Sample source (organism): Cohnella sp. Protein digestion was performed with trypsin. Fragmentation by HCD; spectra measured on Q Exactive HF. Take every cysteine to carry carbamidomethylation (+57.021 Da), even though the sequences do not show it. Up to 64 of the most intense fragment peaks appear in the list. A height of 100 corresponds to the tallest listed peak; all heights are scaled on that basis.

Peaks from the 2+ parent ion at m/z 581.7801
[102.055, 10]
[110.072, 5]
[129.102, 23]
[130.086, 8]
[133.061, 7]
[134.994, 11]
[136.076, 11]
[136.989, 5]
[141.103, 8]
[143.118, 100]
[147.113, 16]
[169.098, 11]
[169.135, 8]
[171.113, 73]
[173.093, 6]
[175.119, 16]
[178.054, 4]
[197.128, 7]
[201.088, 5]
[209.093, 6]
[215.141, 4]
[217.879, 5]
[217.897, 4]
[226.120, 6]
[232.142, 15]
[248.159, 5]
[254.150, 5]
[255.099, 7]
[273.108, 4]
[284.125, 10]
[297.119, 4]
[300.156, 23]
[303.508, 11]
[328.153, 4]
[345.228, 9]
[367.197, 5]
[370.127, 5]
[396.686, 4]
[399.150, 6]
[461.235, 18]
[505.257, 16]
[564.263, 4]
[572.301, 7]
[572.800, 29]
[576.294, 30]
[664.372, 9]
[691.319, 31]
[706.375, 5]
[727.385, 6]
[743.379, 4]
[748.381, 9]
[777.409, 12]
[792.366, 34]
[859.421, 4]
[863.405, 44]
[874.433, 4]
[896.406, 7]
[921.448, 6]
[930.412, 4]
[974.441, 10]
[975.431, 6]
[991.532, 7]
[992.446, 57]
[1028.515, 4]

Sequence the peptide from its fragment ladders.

Converting the precursor at m/z 581.7801 (2+) to neutral mass gives 1161.546 Da.

Beginning at water plus a proton (19.018), read the y ions from the C-terminus:
y1 175.119: +156.101 = R
y2 232.142: +57.023 = G
y3 345.228: +113.086 = L/I
y4 505.257: +160.029 = C(+57.02)
y5 576.294: +71.037 = A
y6 691.319: +115.025 = D
y7 792.366: +101.047 = T
y8 863.405: +71.039 = A
y9 992.446: +129.041 = E
Gap from the last y ion to MH+: 170.11 = tentatively A + V, or G + L/I, order unknown

With a proton (1.007) as the starting point, the b ladder from the N-terminus reads:
b2 171.113: +170.106 = tentatively A + V, or G + L/I, order unknown
b3 300.156: +129.043 = E

These steps get as far as [170.106 Da]EATDACLGR, leaving the gaps open. Mass does not tell L from I, so L stands for either.

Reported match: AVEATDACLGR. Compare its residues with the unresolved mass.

170.106 Da is AV, whose residues add up to 170.106.
Its calculated mass is 1161.545 Da, and the precursor gives 1161.546.

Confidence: 0.99
Explained peaks:
143.118: a2+
171.113: b2+
992.446: y9+
863.405: y8+
792.366: y7+
691.319: y6+
576.294: y5+
300.156: b3+
505.257: y4+
175.119: y1+
232.142: y2+
102.055: immonium E
974.441: y9-H2O+
345.228: y3+
173.093: int. AT
975.431: y9-NH3+
201.088: int. EA
396.686: y7++